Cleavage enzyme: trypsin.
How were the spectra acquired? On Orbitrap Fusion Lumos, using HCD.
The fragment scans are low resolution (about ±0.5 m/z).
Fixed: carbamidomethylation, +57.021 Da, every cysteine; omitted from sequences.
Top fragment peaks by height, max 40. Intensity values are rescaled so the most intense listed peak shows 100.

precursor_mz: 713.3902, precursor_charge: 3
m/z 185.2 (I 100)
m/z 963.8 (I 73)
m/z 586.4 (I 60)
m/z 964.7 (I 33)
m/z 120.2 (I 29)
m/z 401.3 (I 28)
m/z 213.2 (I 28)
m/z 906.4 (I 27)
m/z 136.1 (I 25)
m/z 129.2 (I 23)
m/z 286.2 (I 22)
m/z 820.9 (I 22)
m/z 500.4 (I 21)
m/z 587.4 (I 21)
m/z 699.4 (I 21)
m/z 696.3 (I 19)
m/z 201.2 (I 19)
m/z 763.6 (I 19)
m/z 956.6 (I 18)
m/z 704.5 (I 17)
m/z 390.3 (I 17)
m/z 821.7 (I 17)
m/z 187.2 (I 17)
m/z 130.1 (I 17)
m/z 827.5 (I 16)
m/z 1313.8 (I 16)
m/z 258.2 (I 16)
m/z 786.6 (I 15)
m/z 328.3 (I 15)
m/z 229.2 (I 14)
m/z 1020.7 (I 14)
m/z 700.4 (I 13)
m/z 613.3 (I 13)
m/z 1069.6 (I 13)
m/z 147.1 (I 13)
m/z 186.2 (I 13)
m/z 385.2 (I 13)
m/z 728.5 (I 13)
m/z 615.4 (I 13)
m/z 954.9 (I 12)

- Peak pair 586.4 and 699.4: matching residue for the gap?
  The two peaks differ by 113.0; this matches leucine or isoleucine (L/I), residue mass 113.1.

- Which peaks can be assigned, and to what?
  y1+ +K = 147.1; y3+ +NE = 390.3; y5+ +PV = 586.4; y6+ +L = 699.4; y7+ +K = 827.5; y8+ +E = 956.6; y11+ +DEL = 1313.8; y13++ +VL = 763.6; y14++ +D = 820.9; y16++ +GL = 906.4; y17++ +D = 963.8; b2+ +VI = 213.2; b3+ +D = 328.3; b4+ +G = 385.2; b6+ +LD = 613.3; y1-H2O+ = 129.2; y2-H2O+ = 258.2; a2+ = 185.2; y9+ or b10+ = 1069.6; y5+ M+1 = 587.4

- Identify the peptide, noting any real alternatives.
  #1 VIDGLDVLDELEKLPVNEK, confident, 99%

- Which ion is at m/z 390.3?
  Peak at m/z 390.3, assigned y3+: the last 3 residues (NEK), charge 1+.